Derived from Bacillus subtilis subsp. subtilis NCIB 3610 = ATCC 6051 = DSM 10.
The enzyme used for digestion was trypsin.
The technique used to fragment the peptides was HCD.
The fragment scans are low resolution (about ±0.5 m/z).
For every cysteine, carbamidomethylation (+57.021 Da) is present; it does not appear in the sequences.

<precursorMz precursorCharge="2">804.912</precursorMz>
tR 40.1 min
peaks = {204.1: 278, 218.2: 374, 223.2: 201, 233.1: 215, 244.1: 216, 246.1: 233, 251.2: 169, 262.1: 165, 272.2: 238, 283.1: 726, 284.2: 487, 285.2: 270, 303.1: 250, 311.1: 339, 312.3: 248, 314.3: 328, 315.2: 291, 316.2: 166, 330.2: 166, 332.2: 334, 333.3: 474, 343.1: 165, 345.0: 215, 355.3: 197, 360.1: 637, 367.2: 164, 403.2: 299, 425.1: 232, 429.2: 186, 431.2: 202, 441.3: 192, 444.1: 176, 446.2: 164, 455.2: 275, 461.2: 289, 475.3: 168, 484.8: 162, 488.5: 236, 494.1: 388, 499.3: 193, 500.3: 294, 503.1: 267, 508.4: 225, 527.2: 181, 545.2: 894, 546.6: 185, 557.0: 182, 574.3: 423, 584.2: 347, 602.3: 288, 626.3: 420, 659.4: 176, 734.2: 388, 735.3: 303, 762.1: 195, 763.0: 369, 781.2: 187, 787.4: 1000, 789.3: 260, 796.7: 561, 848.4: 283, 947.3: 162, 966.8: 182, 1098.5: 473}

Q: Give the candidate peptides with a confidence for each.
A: FYEANHIAFLANAK
Conf.: very strong
Alternatives: none close

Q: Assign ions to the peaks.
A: 283.1: a2 | 1098.5: y10 | 734.2: y7 | 218.2: y2 | 311.1: b2 | 332.2: y3 | 314.3: y3-H2O | 403.2: y4 | 762.1: b6 | 499.3: y5-NH3